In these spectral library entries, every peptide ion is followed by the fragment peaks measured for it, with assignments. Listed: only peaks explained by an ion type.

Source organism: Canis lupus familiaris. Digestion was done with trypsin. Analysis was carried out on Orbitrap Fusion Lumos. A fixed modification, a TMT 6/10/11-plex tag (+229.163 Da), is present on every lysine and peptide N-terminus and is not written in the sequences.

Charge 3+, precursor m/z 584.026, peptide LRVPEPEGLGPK
{199.107, 13} (internal PE-CO),
{227.103, 20} (internal PE),
{230.170, 62} (tag ion),
{250.181, 17} (b2++),
{284.124, 18} (internal PEG),
{299.715, 10} (b3++),
{343.255, 12} (b1),
{376.276, 44} (y1),
{473.329, 91} (y2),
{482.330, 19} (b2-NH3),
{499.355, 17} (b2),
{530.351, 100} (y3),
{581.398, 46} (b3-NH3),
{643.435, 15} (y4),
{700.457, 43} (y5),
{796.525, 89} (a5),
{807.493, 40} (b5-NH3),
{824.520, 73} (b5),
{829.498, 11} (y6),
{921.572, 12} (b6),
{926.553, 42} (y7),
{1022.621, 25} (a7),
{1050.615, 44} (b7),
{1090.608, 9} (b8-NH3),
{1107.638, 54} (b8),
{1192.725, 35} (a9),
{1220.719, 12} (b9),
{1277.746, 26} (b10)
Assignment confidence: 99%

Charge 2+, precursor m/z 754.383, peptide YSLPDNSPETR
{175.118, 28} (y1),
{227.103, 9} (internal PE),
{230.169, 100} (tag ion),
{276.166, 47} (y2),
{365.237, 18} (a1),
{393.233, 37} (b1),
{452.269, 9} (a2),
{480.265, 45} (b2),
{485.236, 14} (y4-NH3),
{502.262, 10} (y4),
{565.353, 22} (a3),
{593.349, 50} (b3),
{686.311, 13} (y6-NH3),
{703.336, 75} (y6),
{745.863, 8} (precursor-NH3++),
{805.429, 36} (b5),
{915.415, 45} (y8),
{919.479, 11} (b6),
{1006.501, 17} (b7),
{1115.528, 35} (y10),
{1232.591, 9} (b9)
Assignment confidence: 99%

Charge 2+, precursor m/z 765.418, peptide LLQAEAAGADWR
{158.093, 2} (y1-NH3),
{159.092, 5} (W immonium),
{175.119, 12} (y1),
{230.170, 39} (tag ion),
{242.150, 2} (internal LQ),
{315.130, 3} (internal AGAD),
{315.260, 14} (a1),
{343.255, 22} (b1),
{344.172, 8} (y2-NH3),
{361.199, 100} (y2),
{428.343, 4} (a2),
{456.339, 14} (b2),
{584.398, 14} (b3),
{604.283, 2} (y5),
{655.435, 11} (b4),
{746.359, 7} (y7),
{784.478, 12} (b5),
{855.513, 9} (b6),
{875.400, 3} (y8),
{926.552, 6} (b7),
{946.437, 6} (y9),
{983.575, 5} (b8),
{1074.500, 7} (y10),
{1169.634, 18} (b10),
{1187.582, 9} (y11)
Assignment confidence: 99%

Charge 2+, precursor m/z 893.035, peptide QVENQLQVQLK
{230.170, 95} (tag ion),
{330.234, 27} (a1),
{358.229, 100} (b1),
{376.276, 78} (y1),
{457.298, 52} (b2),
{489.359, 32} (y2),
{558.343, 24} (a3),
{586.340, 52} (b3),
{617.420, 46} (y3),
{700.386, 34} (b4),
{716.488, 41} (y4),
{800.445, 26} (a5),
{828.443, 73} (b5),
{844.539, 20} (y5),
{884.520, 41} (precursor-NH3++),
{941.529, 41} (b6),
{957.628, 28} (y6),
{1069.586, 84} (b7),
{1168.657, 31} (b8),
{1199.739, 23} (y8)
Assignment confidence: 99%

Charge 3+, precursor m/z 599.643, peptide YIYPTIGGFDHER
{110.071, 6} (H immonium),
{120.081, 6} (F immonium),
{136.075, 23} (Y immonium),
{175.119, 14} (y1),
{230.170, 18} (tag ion),
{304.161, 9} (y2),
{365.239, 7} (a1),
{393.233, 32} (b1),
{409.184, 6} (y7++),
{424.195, 5} (y3-NH3),
{441.221, 40} (y3),
{465.725, 5} (y8++),
{478.323, 12} (a2),
{506.318, 77} (b2),
{539.219, 5} (y4-NH3),
{556.248, 8} (y4),
{641.389, 10} (a3),
{669.381, 100} (b3),
{760.340, 14} (y6),
{799.351, 6} (y7-H2O),
{817.360, 71} (y7),
{839.488, 5} (a5),
{849.471, 20} (b5-H2O),
{867.482, 26} (b5),
{930.443, 16} (y8),
{1031.490, 12} (y9)
Assignment confidence: 99%